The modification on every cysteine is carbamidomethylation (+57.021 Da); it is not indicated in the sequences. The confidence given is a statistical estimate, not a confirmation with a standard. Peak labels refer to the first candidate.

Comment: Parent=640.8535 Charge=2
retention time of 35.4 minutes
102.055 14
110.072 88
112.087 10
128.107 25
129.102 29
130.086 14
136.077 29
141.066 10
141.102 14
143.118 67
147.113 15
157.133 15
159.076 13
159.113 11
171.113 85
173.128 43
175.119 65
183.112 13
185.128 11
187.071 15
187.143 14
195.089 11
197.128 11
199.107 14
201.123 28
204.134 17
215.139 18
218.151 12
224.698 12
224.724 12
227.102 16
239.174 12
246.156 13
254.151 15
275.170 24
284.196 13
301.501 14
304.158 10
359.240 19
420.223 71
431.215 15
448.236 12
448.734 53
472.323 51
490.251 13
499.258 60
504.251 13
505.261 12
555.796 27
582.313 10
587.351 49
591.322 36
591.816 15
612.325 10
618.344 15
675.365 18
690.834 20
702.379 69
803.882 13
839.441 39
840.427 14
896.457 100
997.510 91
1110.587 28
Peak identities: {"896.457": "y8", "997.510": "y9", "110.072": "immonium H", "171.113": "b2", "420.223": "y7(2+)", "702.379": "y6", "143.118": "a2", "175.119": "y1", "499.258": "y9(2+)", "448.734": "y8(2+)", "472.323": "y4", "587.351": "y5", "839.441": "y7", "591.322": "y11(2+)", "1110.587": "y10", "555.796": "y10(2+)", "359.240": "y3", "215.139": "int. LT", "157.133": "int. AL-CO", "187.143": "int. LT-CO", "490.251": "y9-H2O(2+)", "284.196": "b3", "159.076": "int. TG", "246.156": "y2", "185.128": "int. AL", "195.089": "int. GH", "197.128": "int. LT-H2O", "141.066": "int. TG-H2O", "112.087": "immonium R-NH3", "582.313": "y11-H2O(2+)"}
Best candidate: VALTGHDDILAR (0.99)
Mods: none
Elemental formula: C55H93N17O18
Precursor mass error: +3.1 ppm
Explained intensity: 67%
Cleavages seen: 11 of 11
Measured neutral mass: 1279.692 Da
Order taken from the database: none

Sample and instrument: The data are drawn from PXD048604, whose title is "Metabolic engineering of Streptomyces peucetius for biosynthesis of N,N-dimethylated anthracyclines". This sample is of Streptomyces peucetius subsp. caesius origin. Peptides were generated by digestion with trypsin. Note that the data were acquired on Q Exactive HF with HCD fragmentation.